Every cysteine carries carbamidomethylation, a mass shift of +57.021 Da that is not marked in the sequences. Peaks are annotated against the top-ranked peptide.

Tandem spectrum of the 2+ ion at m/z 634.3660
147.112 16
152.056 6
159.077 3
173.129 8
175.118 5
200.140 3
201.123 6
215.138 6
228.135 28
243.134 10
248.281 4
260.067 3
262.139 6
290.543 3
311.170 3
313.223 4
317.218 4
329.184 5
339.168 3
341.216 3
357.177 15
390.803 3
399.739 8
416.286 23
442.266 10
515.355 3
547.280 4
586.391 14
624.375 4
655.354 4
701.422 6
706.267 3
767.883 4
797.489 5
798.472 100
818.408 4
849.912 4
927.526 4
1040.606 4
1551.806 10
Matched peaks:
  147.112 y1
  317.218 y3
  416.286 y4
  515.355 y5
  586.391 y6
  701.422 y7
  798.472 y8
  399.739 y8 2+
  1040.606 y10
  228.135 b3
  341.216 b4
  200.140 a3
  313.223 a4
  215.138 int LE-CO
  243.134 int LE
Interpretation: GGILEPN(deam)AVVGIK
Chance of being right: 99%
PTMs: deamidation on N7; Elemental formula: C57H98N14O18; Calculated mass: 1266.7184 Da; Backbone bonds with an ion: 9 of 12; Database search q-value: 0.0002; From protein: Acetyl-CoA carboxylase (pod-2, H2L0M0); Species: Caenorhabditis elegans; Observed mass: 1266.717 Da

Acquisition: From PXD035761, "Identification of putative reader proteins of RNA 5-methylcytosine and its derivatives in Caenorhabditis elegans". The specimen is from Caenorhabditis elegans. Conditions of this sample: material: whole worm lysate, RNA bait pulldown; time: gravid adult; medium: NGM plates with E. coli HB101. The digestion used trypsin. MS/MS acquired on Q Exactive. Fragments with a clear isotope pattern were recalculated as singly charged ions.